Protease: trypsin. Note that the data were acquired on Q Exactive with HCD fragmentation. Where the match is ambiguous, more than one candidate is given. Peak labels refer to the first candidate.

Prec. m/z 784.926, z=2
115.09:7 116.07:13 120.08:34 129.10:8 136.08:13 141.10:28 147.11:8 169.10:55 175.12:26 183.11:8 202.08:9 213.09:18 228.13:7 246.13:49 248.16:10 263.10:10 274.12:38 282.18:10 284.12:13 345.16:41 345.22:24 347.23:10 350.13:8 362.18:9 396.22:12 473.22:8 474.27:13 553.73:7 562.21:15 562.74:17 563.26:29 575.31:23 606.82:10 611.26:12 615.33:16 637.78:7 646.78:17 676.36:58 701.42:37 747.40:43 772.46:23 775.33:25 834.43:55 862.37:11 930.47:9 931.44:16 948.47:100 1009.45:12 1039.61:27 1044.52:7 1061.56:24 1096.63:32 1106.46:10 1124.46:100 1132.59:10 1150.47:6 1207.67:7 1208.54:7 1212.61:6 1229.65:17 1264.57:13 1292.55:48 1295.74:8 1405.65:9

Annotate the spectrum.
[(147.11, "y1 +K"), (248.16, "y2 +T"), (347.23, "y3 +V"), (701.42, "y7"), (772.46, "y8 +A"), (1039.61, "y11 +PGL"), (1096.63, "y12 +G"), (1295.74, "y14 +AQ"), (274.12, "b2 +C(+57.02)L"), (345.16, "b3 +A"), (473.22, "b4 +Q"), (129.10, "y1-18"), (1207.67, "y13-17"), (246.13, "a2"), (282.18, "int(LAP)")]

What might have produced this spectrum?
C(+57.02)LAQGPGLAPTGVVTK (confidence 99%)
Likely interfering peptide: YRNEPDSFDPAINSATTEAVR (3+), giving y1 175.12, y3 345.22, y4 474.27, b4 563.26, y5 575.31, y6 676.36, y7 747.40, b6 775.33, y8 834.43, b7 862.37, y9 948.47, y10 1061.56, b9 1124.46, y11 1132.59, y12 1229.65, b11 1292.55, b12 1405.65